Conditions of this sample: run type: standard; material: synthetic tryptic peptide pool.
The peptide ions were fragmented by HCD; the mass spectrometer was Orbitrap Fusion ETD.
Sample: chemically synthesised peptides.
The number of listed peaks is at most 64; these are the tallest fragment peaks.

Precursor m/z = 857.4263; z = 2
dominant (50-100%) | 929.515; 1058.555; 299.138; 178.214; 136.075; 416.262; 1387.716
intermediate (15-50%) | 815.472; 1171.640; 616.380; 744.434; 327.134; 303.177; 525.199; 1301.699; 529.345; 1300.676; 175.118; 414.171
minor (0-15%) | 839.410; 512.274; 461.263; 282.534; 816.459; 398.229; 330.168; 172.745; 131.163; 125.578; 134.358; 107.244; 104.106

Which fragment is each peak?
y1 at 175.12, y2 at 303.18, y3 at 416.26, y4 at 529.35, y5 at 616.38, y6 at 744.43, y7 at 815.47, y8 at 929.52, y9 at 1058.56, y10 at 1171.64, y11 at 1300.68, y12 at 1387.72, b2 at 327.13, b4-H2O at 525.20, a2 at 299.14, internal SEL at 330.17, Imm-Y at 136.08

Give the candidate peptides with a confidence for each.
YYSELENAQSILQR 99%

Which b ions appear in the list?
b2.

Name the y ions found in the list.
y1, y2, y3, y4, y5, y6, y7, y8, y9, y10, y11 and y12.

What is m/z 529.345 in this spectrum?
m/z 529.345: y4, the last 4 residues (ILQR), charge 1+.